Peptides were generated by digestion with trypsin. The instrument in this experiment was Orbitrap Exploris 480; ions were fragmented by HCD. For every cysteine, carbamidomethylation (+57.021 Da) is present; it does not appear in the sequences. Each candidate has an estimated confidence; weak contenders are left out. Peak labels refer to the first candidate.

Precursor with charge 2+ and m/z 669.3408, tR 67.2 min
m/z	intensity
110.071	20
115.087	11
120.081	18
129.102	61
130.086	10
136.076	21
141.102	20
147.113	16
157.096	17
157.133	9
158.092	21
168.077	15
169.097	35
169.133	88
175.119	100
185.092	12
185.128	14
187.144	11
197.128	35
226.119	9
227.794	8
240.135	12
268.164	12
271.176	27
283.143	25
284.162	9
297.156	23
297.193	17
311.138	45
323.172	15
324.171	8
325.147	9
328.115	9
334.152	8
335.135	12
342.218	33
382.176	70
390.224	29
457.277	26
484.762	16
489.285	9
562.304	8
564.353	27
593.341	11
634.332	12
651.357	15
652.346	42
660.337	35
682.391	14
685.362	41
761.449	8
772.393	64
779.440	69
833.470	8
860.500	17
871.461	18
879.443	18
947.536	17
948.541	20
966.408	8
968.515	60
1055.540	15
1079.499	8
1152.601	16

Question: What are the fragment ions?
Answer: 175.119 y(1) +R, 685.362 y(6), 772.393 y(7) +S, 871.461 y(8) +V, 968.515 y(9) +P, 484.762 y(9)++, 1055.540 y(10) +S, 1152.601 y(11) +P, 283.143 b(3) +QGP, 168.077 b(2)-H2O, 158.092 a(2), 660.337 precursor-H2O++, 284.162 internal SPV

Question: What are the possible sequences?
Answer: QGPSPVSPNALDR - 0.99

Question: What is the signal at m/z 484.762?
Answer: m/z 484.762 is y(9)++: the last 9 residues (PVSPNALDR), charge 2+.

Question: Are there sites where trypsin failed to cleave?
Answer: Zero.

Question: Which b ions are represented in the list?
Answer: b3.